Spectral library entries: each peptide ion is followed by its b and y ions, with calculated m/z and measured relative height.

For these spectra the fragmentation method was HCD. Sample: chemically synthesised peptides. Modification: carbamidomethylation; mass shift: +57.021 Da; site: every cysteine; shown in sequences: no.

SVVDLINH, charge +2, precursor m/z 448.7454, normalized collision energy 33
```text
156.0768 (rel. 57) (y1);
187.1077 (rel. 90) (b2);
270.1197 (rel. 100) (y2);
286.1761 (rel. 2) (b3);
383.2037 (rel. 26) (y3);
401.2031 (rel. 4) (b4);
496.2878 (rel. 29) (y4);
611.3148 (rel. 52) (y5);
710.3832 (rel. 61) (y6)
```

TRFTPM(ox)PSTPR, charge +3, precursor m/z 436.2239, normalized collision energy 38
```text
175.1190 (rel. 32) (y1);
253.6397 (rel. 6) (b4^2);
258.1561 (rel. 8) (b2);
272.1717 (rel. 10) (y2);
302.1661 (rel. 9) (b5^2);
373.2194 (rel. 6) (y3);
375.6838 (rel. 1) (b6^2);
405.2245 (rel. 10) (b3);
460.2514 (rel. 18) (y4);
506.2722 (rel. 100) (b4);
557.3042 (rel. 97) (y5);
750.3604 (rel. 2) (b6);
902.4400 (rel. 2) (y8)
```

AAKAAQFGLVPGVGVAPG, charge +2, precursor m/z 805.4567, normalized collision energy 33
```text
173.0921 (rel. 100) (y2);
244.1292 (rel. 22) (y3);
271.1765 (rel. 2) (b3);
342.2136 (rel. 3) (b4);
413.2507 (rel. 4) (b5);
429.7452 (rel. 1) (b9^2);
479.2794 (rel. 1) (b10^2);
541.3093 (rel. 4) (b6);
634.3615 (rel. 3) (b14^2);
653.3617 (rel. 13) (y8);
688.3777 (rel. 5) (b7);
745.3992 (rel. 4) (b8);
752.4301 (rel. 2) (y9);
858.4832 (rel. 13) (b9);
957.5516 (rel. 37) (b10);
1111.6259 (rel. 4) (b12);
1210.6942 (rel. 3) (b13);
1267.7157 (rel. 6) (b14);
1268.6997 (rel. 3) (y14);
1366.7842 (rel. 3) (b15);
1437.8213 (rel. 5) (b16)
```

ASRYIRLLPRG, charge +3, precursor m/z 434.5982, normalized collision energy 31
```text
159.0764 (rel. 17) (b2);
165.1002 (rel. 5) (y3^2);
232.1404 (rel. 2) (y2);
315.1775 (rel. 17) (b3);
329.1932 (rel. 100) (y3);
356.2348 (rel. 7) (y6^2);
374.2166 (rel. 71) (b6^2);
412.7769 (rel. 24) (y7^2);
430.7587 (rel. 22) (b7^2);
442.2773 (rel. 56) (y4);
478.2408 (rel. 17) (b4);
487.3007 (rel. 100) (b8^2);
494.3085 (rel. 80) (y8^2);
535.8271 (rel. 12) (b9^2);
555.3613 (rel. 78) (y5);
591.3250 (rel. 17) (b5);
615.8751 (rel. 2) (y10^2)
```

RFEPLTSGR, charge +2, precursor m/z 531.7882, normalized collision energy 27
```text
175.1190 (rel. 27) (y1);
232.1404 (rel. 3) (y2);
304.1768 (rel. 8) (b2);
315.6821 (rel. 2) (y6^2);
319.1725 (rel. 4) (y3);
322.1818 (rel. 2) (b5^2);
372.7056 (rel. 3) (b6^2);
420.2201 (rel. 4) (y4);
433.2194 (rel. 95) (b3);
530.2722 (rel. 6) (b4);
630.3569 (rel. 100) (y6);
643.3562 (rel. 20) (b5);
744.4039 (rel. 16) (b6);
759.3995 (rel. 12) (y7);
831.4359 (rel. 11) (b7);
888.4574 (rel. 21) (b8);
906.4680 (rel. 46) (y8)
```

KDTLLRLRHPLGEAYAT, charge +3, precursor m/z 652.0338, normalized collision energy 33
```text
120.0655 (rel. 100) (y1);
173.0921 (rel. 43) (b3^2);
191.1026 (rel. 36) (y2);
244.1292 (rel. 3) (b2);
498.8193 (rel. 2) (b8^2);
567.3488 (rel. 3) (b9^2);
672.4172 (rel. 3) (b11^2);
700.9279 (rel. 3) (b12^2);
727.4461 (rel. 1) (b6);
748.9202 (rel. 1) (y13^2);
765.4492 (rel. 46) (b13^2);
800.9677 (rel. 78) (b14^2);
805.4623 (rel. 2) (y14^2);
855.9861 (rel. 3) (y15^2);
882.4994 (rel. 61) (b15^2);
913.4996 (rel. 5) (y16^2);
918.0179 (rel. 26) (b16^2);
996.6313 (rel. 1) (b8)
```

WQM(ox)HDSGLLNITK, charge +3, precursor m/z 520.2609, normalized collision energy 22
```text
147.1128 (rel. 20) (y1);
248.1605 (rel. 20) (y2);
294.6894 (rel. 12) (y5^2);
300.1234 (rel. 8) (b4^2);
315.1452 (rel. 20) (b2);
357.6368 (rel. 39) (b5^2);
361.2445 (rel. 4) (y3);
401.1529 (rel. 29) (b6^2);
429.6636 (rel. 16) (b7^2);
475.2875 (rel. 49) (y4);
486.2056 (rel. 22) (b8^2);
588.3715 (rel. 94) (y5);
599.2395 (rel. 6) (b4);
599.7691 (rel. 20) (b10^2);
622.8188 (rel. 100) (y11^2);
656.3112 (rel. 14) (b11^2);
686.8481 (rel. 61) (y12^2);
701.4556 (rel. 8) (y6);
706.8350 (rel. 16) (b12^2);
758.4771 (rel. 39) (y7);
845.5091 (rel. 37) (y8);
858.3199 (rel. 16) (b7);
960.5360 (rel. 16) (y9);
971.4040 (rel. 8) (b8)
```